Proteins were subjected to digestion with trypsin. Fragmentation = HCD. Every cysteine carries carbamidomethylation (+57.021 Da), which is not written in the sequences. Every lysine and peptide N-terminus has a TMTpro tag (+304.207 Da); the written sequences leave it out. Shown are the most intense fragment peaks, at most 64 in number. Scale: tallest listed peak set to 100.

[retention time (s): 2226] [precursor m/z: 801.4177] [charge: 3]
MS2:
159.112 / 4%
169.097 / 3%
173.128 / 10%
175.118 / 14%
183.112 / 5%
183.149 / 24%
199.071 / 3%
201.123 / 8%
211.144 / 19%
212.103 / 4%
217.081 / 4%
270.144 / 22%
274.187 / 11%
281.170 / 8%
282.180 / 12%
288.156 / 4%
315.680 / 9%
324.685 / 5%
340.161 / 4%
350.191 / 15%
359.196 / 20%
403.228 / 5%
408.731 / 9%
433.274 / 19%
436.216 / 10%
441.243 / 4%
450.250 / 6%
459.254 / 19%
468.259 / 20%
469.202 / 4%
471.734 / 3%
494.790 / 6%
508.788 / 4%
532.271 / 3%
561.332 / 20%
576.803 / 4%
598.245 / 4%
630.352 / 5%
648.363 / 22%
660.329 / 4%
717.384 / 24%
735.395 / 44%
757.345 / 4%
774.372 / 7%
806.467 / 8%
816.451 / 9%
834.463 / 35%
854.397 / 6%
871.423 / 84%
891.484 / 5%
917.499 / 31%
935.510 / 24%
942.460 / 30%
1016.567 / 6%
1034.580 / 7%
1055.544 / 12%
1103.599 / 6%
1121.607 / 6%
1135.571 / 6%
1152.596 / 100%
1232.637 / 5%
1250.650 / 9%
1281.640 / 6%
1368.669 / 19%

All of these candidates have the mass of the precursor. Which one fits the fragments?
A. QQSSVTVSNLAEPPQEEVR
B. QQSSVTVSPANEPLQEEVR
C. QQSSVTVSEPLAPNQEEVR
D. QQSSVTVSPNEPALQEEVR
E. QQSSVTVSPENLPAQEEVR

C fits best.

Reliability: 99%
Fragment assignments: 169.097: int(AP); 173.128: int(VT-CO); 175.118: y1; 183.112: int(VT-H2O); 183.149: int(PL-CO); 199.071: int(SE-H2O); 201.123: int(VT); 211.144: int(PL); 212.103: int(PN); 217.081: int(SE); 270.144: int(SVT-H2O); 274.187: y2; 282.180: int(PLA); 288.156: int(SVT); 340.161: int(PNQ); 403.228: y3; 433.274: b1; 436.216: y7++; 469.202: int(PNQE); 471.734: y8++; 532.271: y4; 561.332: b2; 576.803: y10++; 598.245: int(PNQEE); 630.352: b3-H2O; 648.363: b3; 660.329: y5; 717.384: b4-H2O; 735.395: b4; 757.345: y6-NH3; 774.372: y6; 806.467: a5; 816.451: b5-H2O; 834.463: b5; 854.397: y7-NH3; 871.423: y7; 917.499: b6-H2O; 935.510: b6; 942.460: y8; 1016.567: b7-H2O; 1034.580: b7; 1055.544: y9; 1103.599: b8-H2O; 1121.607: b8; 1135.571: y10-NH3; 1152.596: y10; 1232.637: b9-H2O; 1250.650: b9; 1281.640: y11; 1368.669: y12